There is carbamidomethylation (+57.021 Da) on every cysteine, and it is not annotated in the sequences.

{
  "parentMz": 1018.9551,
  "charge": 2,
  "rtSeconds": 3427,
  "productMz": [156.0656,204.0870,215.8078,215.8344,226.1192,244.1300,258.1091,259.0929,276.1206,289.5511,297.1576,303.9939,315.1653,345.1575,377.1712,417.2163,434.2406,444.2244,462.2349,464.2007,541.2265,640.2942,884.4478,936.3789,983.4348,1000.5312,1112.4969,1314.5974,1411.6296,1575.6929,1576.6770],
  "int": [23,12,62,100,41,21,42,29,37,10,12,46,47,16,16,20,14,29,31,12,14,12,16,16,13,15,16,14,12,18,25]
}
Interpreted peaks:
y2 +QE: 276.1206
y3 +T: 377.1712
y4 +S: 464.2007
y8: 936.3789
y14: 1575.6929
b3 +GSV: 244.1300
b4 +A: 315.1653
b5 +F: 462.2349
y2-H2O: 258.1091
y2-NH3: 259.0929
b3-H2O: 226.1192
b4-H2O: 297.1576
b5-H2O: 444.2244
a5: 434.2406
int(PAENE): 541.2265
int(PAENEV): 640.2942
Suggested sequence: GSVAFPAENEVQNTESTQE - 0.90
Mods: none; Formula: C84H129N23O36; Precursor error: -0.7 ppm; Bond coverage: 7 of 18; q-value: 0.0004; From protein: Pro-MCH (PMCH, A1Z2Z3); Protein positions: 110-128; Termini: one end was not made by the enzyme; Stretches of unproven order: G1-V3, P6-V11, Q12-E15, Q18-E19

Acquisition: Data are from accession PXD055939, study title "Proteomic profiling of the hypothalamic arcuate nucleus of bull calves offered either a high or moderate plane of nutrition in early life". Sample from Bos taurus. Tissue homogenised with beads, protein extracted and digested with the PreOmics iST kit; peptides in 3% acetonitrile/0.1% formic acid analysed by label-free nanoLC-MS/MS on an M-Class UPLC coupled to a Q Exactive HF-X; MaxQuant/Andromeda search. Conditions of this sample: material: hypothalamic arcuate nucleus. The digestion used trypsin. Fragmented by HCD.